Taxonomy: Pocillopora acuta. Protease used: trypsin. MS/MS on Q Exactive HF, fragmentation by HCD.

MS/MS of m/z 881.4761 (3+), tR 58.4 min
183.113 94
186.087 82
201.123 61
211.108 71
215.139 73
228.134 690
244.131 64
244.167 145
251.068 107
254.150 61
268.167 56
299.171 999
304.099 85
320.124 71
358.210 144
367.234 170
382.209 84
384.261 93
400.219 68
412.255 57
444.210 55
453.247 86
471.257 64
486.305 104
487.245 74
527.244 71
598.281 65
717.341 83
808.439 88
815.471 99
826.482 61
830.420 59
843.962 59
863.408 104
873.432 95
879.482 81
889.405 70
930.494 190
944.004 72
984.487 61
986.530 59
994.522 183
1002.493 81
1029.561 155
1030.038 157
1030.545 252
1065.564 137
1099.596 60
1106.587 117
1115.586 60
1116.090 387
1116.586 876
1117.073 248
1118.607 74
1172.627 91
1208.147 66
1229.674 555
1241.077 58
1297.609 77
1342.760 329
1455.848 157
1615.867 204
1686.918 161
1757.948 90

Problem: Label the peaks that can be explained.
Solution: y2+ +PK = 244.167 | y3+ +N = 358.210 | y4+ +K = 486.305 | y7+ +ETV = 815.471 | y8+ +D = 930.494 | y9+ +V = 1029.561 | y10+ +S = 1116.586 | y11+ +L = 1229.674 | y12+ +I = 1342.760 | y13+ +L = 1455.848 | y14+ +C[Carbamidomethyl] = 1615.867 | y14++ = 808.439 | y15+ +A = 1686.918 | y15++ = 843.962 | y16+ +A = 1757.948 | y16++ = 879.482 | y17++ +E = 944.004 | y18++ +T = 994.522 | y19++ +A = 1030.038 | y20++ +A = 1065.564 | y21++ +T = 1116.090 | y22++ +I = 1172.627 | y23++ +A = 1208.147 | b2+ +IN = 228.134 | b3+ +A = 299.171 | b4+ +I = 412.255 | b2-NH3+ = 211.108 | a4+ = 384.261 | LS-H2O internal = 183.113 | NA internal = 186.087 | LS internal = 201.123 | IT internal = 215.139 | TAA internal = 244.131 | NAIT internal = 400.219 | y19++ iso1 = 1030.545

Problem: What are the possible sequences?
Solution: INAITAATEAAC[Carbamidomethyl]LILSVDETVKNPK
Certainty: 99%

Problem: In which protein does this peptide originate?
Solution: T-complex protein 1 subunit eta (pdam_00014455, A0A3M6U6W6, Pocillopora damicornis), residues 500 to 524; the same sequence is also encoded elsewhere (other genes: 1).

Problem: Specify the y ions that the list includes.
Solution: y2, y3, y4, y7, y8, y9, y10, y11, y12, y13, y14, y15, y16, y17, y18, y19, y20, y21, y22 and y23.

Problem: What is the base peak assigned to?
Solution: That peak, m/z 299.171, is b3+: the first 3 residues (INA), charge 1+.

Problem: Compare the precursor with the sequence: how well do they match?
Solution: The error is +2.6 ppm relative to the theoretical m/z of 881.4738.